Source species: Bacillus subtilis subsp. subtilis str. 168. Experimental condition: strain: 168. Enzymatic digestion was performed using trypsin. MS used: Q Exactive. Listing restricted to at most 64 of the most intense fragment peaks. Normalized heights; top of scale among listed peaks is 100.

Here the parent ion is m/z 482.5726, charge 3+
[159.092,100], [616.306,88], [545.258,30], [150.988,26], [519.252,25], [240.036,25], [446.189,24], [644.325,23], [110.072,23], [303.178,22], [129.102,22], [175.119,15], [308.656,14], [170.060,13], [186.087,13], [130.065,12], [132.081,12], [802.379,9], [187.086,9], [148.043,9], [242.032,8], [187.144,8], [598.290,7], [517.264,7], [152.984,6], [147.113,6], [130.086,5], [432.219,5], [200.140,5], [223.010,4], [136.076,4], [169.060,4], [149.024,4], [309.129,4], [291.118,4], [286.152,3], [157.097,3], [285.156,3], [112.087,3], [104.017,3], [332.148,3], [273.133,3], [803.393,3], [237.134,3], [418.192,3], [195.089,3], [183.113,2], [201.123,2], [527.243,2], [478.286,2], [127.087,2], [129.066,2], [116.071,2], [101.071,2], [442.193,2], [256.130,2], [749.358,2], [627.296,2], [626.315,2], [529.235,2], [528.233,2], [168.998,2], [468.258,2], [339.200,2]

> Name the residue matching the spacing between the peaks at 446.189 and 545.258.
The observed gap, 99.069, agrees with the residue mass of valine (V), 99.068.

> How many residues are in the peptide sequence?
12 residues.

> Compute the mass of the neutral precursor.
First m/z − 1.00728, then × 3: 1444.696 Da.

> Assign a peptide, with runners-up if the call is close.
1. NGHHVVWPSEQR: 99%

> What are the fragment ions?
101.071 -> immonium Q, 110.072 -> immonium H, 112.087 -> immonium R-17, 159.092 -> immonium W, 175.119 -> y1, 195.089 -> int GH, 237.134 -> int HV, 273.133 -> b5^2, 286.152 -> y2-17, 291.118 -> b3-18, 303.178 -> y2, 308.656 -> y5^2, 309.129 -> b3, 332.148 -> int GHH, 418.192 -> a4, 432.219 -> y3, 442.193 -> int PSEQ, 446.189 -> b4, 517.264 -> a5, 519.252 -> y4, 527.243 -> b5-18, 528.233 -> b5-17, 545.258 -> b5, 598.290 -> y5-18, 616.306 -> y5, 626.315 -> b6-18, 627.296 -> b6-17, 644.325 -> b6, 802.379 -> y6

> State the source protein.
Acetoin utilization protein AcuB (acuB, P39066), residues 200 to 211.

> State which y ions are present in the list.
y1, y2, y3, y4, y5 and y6.

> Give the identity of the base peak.
Ion: immonium W. m/z: 159.092. Corresponds to the immonium ion of tryptophan.